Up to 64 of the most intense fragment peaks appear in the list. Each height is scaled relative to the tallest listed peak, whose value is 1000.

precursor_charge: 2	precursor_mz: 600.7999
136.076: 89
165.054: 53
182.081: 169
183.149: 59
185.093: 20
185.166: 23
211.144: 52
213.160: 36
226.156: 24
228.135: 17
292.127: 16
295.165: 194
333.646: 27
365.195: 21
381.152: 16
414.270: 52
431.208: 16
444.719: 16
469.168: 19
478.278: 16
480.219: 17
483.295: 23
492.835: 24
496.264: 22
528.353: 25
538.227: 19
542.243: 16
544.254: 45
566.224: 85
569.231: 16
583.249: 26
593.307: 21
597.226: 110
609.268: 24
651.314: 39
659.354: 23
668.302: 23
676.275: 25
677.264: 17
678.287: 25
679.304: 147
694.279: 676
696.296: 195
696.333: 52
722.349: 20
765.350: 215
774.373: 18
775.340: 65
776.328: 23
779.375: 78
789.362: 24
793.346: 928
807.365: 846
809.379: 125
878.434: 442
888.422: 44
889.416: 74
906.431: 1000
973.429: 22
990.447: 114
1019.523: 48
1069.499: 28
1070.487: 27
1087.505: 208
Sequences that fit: {"IPSEDHQVLY": "confident"}
Modifications: none | Molecular formula: C54H81N13O18 | Precursor error: +2.5 ppm | Intensity explained: 67% | Cleavages seen: 8 of 9 | Protein match: Superkiller complex protein 3 (SKIC3, Q6PGP7) | Position in protein: 196-205 | Order not fixed by the main ion series: S3-E4
Fragment matches:
- Y immonium, 136.076
- y1, 182.081
- a2, 183.149
- internal PS, 185.093
- internal VL-CO, 185.166
- b2, 211.144
- internal VL, 213.160
- internal QV, 228.135
- y2, 295.165
- internal HQV, 365.195
- internal DHQ, 381.152
- b8-H2O^2, 444.719
- internal SEDH, 469.168
- internal HQVL, 478.278
- internal DHQV, 480.219
- b5, 542.243
- y9^2, 544.254
- internal PSEDH, 566.224
- a6, 651.314
- y5, 659.354
- b6, 679.304
- internal PSEDHQ, 694.279
- y6, 774.373
- b7-H2O, 789.362
- b7, 807.365
- a8, 878.434
- b8-H2O, 888.422
- b8-NH3, 889.416
- b8, 906.431
- y8-NH3, 973.429
- y8, 990.447
- b9, 1019.523
- y9-H2O, 1069.499
- y9-NH3, 1070.487
- y9, 1087.505

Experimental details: Source organism: Homo sapiens. The sample: strain: C1R.B*35:01; material: B-lymphoblastoid cells; genotype: transfected with HLA-B*35:01; treatment: uninfected; extract: HLA class I peptides immunopurified with W6/32 antibody; fraction: pool 5. These peptides were analyzed without prior protease digestion. Instrument: Q Exactive.